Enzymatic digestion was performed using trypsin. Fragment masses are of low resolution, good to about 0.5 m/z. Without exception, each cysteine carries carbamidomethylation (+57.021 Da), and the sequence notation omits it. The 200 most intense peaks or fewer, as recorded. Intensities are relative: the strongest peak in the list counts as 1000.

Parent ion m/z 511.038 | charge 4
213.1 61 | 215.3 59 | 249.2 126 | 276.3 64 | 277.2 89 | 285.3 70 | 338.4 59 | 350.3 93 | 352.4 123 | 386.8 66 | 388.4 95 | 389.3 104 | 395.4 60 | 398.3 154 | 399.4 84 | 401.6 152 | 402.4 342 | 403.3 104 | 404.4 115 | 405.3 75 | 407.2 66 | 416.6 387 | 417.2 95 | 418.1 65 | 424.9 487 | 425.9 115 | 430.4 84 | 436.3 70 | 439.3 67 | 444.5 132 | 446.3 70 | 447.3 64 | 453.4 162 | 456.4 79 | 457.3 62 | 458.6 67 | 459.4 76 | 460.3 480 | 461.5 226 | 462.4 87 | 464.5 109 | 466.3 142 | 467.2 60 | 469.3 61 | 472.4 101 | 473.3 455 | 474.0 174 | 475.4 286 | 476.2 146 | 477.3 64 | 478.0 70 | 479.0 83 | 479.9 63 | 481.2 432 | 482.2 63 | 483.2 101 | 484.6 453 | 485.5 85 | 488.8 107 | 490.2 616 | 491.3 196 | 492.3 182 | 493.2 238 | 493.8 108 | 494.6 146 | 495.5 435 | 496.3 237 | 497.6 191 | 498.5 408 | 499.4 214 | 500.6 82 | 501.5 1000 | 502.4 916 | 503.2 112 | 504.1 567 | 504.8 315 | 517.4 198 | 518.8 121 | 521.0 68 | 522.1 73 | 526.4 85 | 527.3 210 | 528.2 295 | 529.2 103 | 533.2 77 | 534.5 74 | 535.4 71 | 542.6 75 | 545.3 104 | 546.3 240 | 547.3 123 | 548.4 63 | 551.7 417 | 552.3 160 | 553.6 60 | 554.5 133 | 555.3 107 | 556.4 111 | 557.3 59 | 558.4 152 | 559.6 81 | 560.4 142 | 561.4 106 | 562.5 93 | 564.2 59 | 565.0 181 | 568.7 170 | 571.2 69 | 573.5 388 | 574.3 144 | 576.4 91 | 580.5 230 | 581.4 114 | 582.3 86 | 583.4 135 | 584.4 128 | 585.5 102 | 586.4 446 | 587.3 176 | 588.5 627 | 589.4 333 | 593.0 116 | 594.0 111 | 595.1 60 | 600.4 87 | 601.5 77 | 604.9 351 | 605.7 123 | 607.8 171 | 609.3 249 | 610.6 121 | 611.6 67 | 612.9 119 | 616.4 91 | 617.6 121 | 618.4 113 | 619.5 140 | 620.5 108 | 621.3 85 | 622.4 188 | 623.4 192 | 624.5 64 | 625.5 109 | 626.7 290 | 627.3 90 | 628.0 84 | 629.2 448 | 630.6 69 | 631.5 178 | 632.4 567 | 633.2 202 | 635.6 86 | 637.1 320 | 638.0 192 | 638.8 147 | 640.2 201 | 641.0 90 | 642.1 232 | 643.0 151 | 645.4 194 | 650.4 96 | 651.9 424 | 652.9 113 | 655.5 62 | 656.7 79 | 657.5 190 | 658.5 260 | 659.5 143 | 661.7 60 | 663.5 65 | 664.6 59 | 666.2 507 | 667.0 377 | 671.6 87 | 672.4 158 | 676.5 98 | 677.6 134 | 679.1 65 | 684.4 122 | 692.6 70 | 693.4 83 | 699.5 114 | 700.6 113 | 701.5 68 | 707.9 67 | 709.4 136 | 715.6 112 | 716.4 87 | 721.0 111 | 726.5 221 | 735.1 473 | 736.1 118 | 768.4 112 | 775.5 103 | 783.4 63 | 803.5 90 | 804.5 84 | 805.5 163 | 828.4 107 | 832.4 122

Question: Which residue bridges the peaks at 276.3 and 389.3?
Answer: The spacing comes out at 113.0. That corresponds to leucine or isoleucine (L/I), residue mass 113.1.

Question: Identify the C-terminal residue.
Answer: K, lysine.

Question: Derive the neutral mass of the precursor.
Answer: The value is 2040.123 Da, the product of (m/z − 1.00728) and 4.

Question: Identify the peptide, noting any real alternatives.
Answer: RIEQLQHQLANHLALEK
Reliability: very high

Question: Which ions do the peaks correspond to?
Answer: y(4) 460.3, b(12) 2+ 735.1, y(16) 3+ 629.2, y(5) 573.5, y(9) 2+ 504.8, b(4) 527.3, y(5) iso1 574.3, b(6) 768.4, y(3) 389.3, y(2) 276.3

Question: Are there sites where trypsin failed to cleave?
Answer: Count: 1. Location: after R1.

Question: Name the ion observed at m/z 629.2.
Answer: The ion y(16) 3+ accounts for m/z 629.2: the last 16 residues (IEQLQHQLANHLALEK), charge 3+.

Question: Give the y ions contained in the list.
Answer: y2, y3, y4, y5, y9 and y16.